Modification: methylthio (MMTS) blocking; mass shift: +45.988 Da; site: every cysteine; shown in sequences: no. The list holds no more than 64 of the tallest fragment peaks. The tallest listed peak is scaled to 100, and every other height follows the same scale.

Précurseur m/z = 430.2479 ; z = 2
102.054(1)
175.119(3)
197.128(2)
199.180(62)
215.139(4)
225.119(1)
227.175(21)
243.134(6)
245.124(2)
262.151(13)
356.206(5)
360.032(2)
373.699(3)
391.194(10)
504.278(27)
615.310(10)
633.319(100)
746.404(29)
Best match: LLELESR (very high)
Modified residues: none; Chemical formula: C37H66N10O13; Monoisotopic mass: 858.4811 Da; Mass error: +0.2 ppm; Intensity explained: 96%; Cleavages seen: 6 of 6; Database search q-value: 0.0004; Taxon: Heligmosomoides polygyrus; Observed mass: 858.481 Da
Peak annotations:
102.054(1) (immonium E)
175.119(3) (y1)
197.128(2) (?)
199.180(62) (a2)
215.139(4) (internal LE-28)
225.119(1) (?)
227.175(21) (b2)
243.134(6) (internal LE)
245.124(2) (y2-17)
262.151(13) (y2)
356.206(5) (?)
360.032(2) (?)
373.699(3) (?)
391.194(10) (y3)
504.278(27) (y4)
615.310(10) (y5-18)
633.319(100) (y5)
746.404(29) (y6)

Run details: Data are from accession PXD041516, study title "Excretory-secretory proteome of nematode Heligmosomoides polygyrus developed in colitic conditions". This one is from Heligmosomoides polygyrus bakeri. Experimental condition: material: excretory-secretory products; time: L4 stage (6 days post infection). Enzyme used for proteolysis: trypsin. What were the spectra measured on? LTQ Orbitrap Elite.